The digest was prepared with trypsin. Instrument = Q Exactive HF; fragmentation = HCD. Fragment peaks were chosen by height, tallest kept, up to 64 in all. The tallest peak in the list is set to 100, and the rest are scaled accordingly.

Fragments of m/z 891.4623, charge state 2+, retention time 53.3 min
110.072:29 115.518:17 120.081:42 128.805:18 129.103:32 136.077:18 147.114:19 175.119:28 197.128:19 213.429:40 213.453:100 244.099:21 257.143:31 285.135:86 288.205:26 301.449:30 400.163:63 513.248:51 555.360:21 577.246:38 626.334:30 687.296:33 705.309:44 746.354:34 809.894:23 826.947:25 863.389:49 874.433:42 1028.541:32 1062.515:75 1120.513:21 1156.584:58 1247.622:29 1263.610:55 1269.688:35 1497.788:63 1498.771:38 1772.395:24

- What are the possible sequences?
  FHDLIQDEQTPAVLR
How sure: secure, 99%
Next best: n/a

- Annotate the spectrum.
  y1	175.119
y2	288.205
y5	555.360
y9	1028.541
y10	1156.584
y11	1269.688
y13	1497.788
b2	285.135
b3	400.163
b4	513.248
b5	626.334
a2	257.143
imm. H	110.072
imm. F	120.081

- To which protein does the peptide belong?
  Acyl-coenzyme A oxidase (acox3, Q7T2B6), residues 563 to 577.

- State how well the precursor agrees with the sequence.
  Theory gives m/z 891.4627; the error is then -0.4 ppm.